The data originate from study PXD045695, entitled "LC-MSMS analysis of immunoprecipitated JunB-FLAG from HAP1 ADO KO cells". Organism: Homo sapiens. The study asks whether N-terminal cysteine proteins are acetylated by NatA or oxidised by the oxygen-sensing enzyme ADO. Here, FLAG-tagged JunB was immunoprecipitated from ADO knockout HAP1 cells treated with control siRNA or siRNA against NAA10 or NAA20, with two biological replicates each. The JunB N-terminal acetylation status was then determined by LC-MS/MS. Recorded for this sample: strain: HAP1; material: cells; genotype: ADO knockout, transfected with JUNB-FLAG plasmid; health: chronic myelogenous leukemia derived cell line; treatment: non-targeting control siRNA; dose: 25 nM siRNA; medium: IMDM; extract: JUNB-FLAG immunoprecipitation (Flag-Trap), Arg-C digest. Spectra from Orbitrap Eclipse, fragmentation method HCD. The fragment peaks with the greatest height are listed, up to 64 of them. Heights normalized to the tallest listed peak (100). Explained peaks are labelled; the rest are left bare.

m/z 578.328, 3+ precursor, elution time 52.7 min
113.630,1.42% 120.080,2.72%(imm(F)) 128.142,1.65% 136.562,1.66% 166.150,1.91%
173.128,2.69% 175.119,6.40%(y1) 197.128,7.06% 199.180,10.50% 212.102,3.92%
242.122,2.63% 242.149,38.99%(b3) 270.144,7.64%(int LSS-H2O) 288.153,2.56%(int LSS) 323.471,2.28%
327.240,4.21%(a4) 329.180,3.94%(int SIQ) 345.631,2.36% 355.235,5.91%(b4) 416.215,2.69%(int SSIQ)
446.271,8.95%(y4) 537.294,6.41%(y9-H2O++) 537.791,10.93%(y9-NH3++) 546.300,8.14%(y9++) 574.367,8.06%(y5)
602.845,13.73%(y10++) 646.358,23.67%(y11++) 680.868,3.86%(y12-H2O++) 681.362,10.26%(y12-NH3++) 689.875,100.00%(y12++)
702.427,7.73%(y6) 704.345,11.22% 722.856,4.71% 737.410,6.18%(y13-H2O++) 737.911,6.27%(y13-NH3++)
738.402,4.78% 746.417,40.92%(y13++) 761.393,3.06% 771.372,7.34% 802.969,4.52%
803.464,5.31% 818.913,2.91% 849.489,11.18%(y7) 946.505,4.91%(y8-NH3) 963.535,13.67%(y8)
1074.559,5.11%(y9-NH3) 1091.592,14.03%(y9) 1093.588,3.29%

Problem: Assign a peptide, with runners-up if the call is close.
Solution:
  GALLSSIQNFQKGTLR, 0.99

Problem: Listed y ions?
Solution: y1, y4, y5, y6, y7, y8, y9, y10, y11, y12 and y13.

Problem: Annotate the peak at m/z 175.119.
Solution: For m/z 175.119, the assignment is y1: the last residue (R), charge 1+.

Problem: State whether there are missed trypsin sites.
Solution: The peptide has 1, after K12.